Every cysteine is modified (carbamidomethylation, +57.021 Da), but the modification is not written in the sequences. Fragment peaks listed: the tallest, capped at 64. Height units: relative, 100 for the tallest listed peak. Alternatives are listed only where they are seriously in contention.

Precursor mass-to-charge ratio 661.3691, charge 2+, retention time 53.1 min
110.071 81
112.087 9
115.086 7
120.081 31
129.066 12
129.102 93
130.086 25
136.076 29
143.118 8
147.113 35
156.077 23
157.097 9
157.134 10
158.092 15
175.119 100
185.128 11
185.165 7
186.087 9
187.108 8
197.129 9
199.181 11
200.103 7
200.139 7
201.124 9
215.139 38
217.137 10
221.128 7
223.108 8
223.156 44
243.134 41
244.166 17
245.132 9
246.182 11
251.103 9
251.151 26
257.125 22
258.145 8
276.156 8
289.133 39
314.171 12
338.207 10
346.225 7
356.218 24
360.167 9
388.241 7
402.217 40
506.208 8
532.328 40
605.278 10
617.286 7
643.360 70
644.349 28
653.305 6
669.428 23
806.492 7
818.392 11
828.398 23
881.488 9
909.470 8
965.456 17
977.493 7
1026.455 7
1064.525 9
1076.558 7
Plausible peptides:
  ELAAMHPNIVVK - 98%
Matched intensity: 30%; Cleavages seen: 7 of 11; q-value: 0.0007
Matched peaks: y1 = 147.113 | y2 = 246.182 | y6 = 669.428 | y7 = 806.492 | b2 = 243.134 | b3 = 314.171 | b6 = 653.305 | b9 = 977.493 | b10 = 1076.558 | y1-H2O = 129.102 | y1-NH3 = 130.086 | a2 = 215.139 | immonium H = 110.071

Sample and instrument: Proteins were cut into peptides with trypsin. Tandem mass spectra were obtained on Orbitrap Exploris 480 by means of HCD fragmentation.